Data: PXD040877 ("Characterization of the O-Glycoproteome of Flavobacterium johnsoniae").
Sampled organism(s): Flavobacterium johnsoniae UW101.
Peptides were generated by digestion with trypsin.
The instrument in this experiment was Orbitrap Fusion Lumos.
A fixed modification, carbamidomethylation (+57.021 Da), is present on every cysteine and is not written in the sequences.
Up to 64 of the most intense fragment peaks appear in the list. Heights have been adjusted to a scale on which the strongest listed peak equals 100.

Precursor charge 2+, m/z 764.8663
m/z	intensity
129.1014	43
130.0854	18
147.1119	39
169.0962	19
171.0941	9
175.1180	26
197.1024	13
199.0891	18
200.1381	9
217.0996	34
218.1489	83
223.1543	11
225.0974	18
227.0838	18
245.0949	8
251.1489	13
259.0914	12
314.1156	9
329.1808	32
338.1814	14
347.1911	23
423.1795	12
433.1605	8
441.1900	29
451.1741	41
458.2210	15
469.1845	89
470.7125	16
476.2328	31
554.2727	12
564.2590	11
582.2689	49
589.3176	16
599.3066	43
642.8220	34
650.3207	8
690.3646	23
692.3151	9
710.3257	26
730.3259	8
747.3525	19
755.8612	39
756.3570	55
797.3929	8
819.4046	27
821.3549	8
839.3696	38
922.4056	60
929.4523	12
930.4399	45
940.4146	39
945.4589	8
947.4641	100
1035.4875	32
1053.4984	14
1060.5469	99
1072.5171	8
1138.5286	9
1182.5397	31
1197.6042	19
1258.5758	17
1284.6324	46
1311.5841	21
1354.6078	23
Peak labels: {"756.36": "precursor-NH3^2", "755.86": "precursor-H2O^2", "175.12": "y1", "1354.61": "b11", "1258.58": "y10", "554.27": "b9-H2O^2", "1072.52": "y8", "650.32": "y5", "797.39": "y6"}
Shortlist:
#1 NRGEQFFFVNDR (confidence 90%)
Modified residues: none | Elemental formula: C68H97N21O20 | Monoisotopic mass: 1527.7219 Da | Precursor mass error: -2.5 ppm | Cleavages seen: 5 of 11 | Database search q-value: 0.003 | Protein: DNA mismatch repair protein MutL (mutL, A5FNH2) | Location: 246-257 | Observed mass: 1527.718 Da | Order not shown by the fragments: N1-R2, G3-E4, Q5-F6, F8-D11